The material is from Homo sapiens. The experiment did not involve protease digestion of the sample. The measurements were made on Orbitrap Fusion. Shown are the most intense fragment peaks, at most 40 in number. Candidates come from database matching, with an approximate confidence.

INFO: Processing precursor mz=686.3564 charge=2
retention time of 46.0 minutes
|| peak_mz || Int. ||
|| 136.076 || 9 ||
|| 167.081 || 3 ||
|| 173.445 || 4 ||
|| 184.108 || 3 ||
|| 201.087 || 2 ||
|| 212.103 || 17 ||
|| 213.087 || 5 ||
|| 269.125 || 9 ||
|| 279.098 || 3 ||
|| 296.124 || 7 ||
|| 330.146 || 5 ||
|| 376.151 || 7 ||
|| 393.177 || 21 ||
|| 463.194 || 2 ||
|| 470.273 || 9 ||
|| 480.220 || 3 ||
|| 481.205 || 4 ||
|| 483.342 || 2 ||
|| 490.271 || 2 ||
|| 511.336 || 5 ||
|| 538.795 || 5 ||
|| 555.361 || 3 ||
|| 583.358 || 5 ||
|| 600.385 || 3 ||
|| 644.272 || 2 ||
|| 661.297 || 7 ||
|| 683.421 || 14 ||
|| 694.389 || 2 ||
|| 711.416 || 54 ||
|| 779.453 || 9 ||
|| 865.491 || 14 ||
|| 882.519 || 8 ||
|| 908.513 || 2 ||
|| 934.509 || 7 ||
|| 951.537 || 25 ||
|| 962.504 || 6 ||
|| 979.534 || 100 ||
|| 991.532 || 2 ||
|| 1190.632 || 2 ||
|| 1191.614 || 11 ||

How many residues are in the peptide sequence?
Its length is 12 residues.

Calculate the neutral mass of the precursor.
M = (m/z − 1.00728) × 2 = 1370.698 Da.

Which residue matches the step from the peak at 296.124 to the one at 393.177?
The observed gap, 97.053, agrees with the residue mass of proline (P), 97.053.

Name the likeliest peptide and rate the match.
* AELRIQPGNPNY, probability 0.99

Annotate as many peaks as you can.
imm Y 136.076
int NP-CO 184.108
b2 201.087
int NP 212.103
int PGN 269.125
y2-NH3 279.098
y2 296.124
y3-NH3 376.151
y3 393.177
b4 470.273
int PGNPN 480.220
b9^2 490.271
int LRIQ 511.336
b10^2 538.795
a5 555.361
b5 583.358
y6-NH3 644.272
y6 661.297
a6 683.421
b6-NH3 694.389
b6 711.416
b8 865.491
a9 951.537
b9-NH3 962.504
b9 979.534
b11 1190.632

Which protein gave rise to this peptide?
AP-2 complex subunit beta (AP2B1, P63010), residues 901 to 912.

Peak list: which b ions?
b2, b4, b5, b6, b8, b9, b10 and b11.

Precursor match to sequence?
Using the theoretical m/z of 686.3544, one obtains an error of +2.9 ppm.